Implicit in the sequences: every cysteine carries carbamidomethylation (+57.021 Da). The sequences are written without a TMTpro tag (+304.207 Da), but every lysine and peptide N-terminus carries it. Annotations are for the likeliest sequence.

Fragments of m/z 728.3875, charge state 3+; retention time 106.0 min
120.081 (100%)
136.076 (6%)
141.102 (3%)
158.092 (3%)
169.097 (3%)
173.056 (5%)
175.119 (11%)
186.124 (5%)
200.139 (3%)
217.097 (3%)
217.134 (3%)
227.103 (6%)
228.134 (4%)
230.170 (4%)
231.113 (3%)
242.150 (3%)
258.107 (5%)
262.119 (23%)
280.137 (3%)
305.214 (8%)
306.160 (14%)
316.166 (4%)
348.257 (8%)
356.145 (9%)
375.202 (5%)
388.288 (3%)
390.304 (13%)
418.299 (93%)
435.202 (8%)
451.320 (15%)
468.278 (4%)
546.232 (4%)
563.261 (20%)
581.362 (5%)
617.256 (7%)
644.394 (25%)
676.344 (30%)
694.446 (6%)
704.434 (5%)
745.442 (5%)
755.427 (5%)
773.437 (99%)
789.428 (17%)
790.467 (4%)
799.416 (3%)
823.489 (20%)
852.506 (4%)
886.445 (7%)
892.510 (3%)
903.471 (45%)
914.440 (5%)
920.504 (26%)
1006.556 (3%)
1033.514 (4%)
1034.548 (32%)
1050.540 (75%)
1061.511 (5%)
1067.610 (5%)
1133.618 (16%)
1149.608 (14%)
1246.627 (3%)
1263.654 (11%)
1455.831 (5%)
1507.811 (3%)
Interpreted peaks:
175.12	y1
306.16	y2
435.20	y3
563.26	y4
676.34	y5
789.43	y6
903.47	y7
1050.54	y8
1149.61	y9
1263.65	y10
418.30	b1
644.39	b3
773.44	b4
920.50	b5
1034.55	b6
1133.62	b7
1507.81	b10
158.09	y1-NH3
546.23	y4-NH3
886.45	y7-NH3
1033.51	y8-NH3
1246.63	y10-NH3
755.43	b4-H2O
390.30	a1
745.44	a4
892.51	a5
1006.56	a6
200.14	NL-CO internal
227.10	PE internal
228.13	NL internal
242.15	IQ internal
258.11	QE internal
262.12	FN internal
356.15	PEE internal
375.20	FNL internal
617.26	PEEFN internal
120.08	imm. F
305.21	intact tag
Likeliest peptide: IPEEFNVFNLIQEMR
Confidence in the match: secure
Error: -0.5 ppm; Matched intensity: 85%; Bond coverage: 13 of 14; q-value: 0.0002; Observed mass: 2182.141 Da

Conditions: Organism(s): Rattus norvegicus. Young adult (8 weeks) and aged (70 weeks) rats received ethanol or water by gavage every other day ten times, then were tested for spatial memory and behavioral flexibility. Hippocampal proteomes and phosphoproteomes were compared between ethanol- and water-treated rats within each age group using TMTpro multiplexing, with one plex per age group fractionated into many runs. Conditions of this sample: material: hippocampus; time: young adult (8 weeks old at start); tmt mix: ethanol gavage and water gavage rats; fraction: 12. Proteins were digested with trypsin. Spectra were acquired on Q Exactive HF.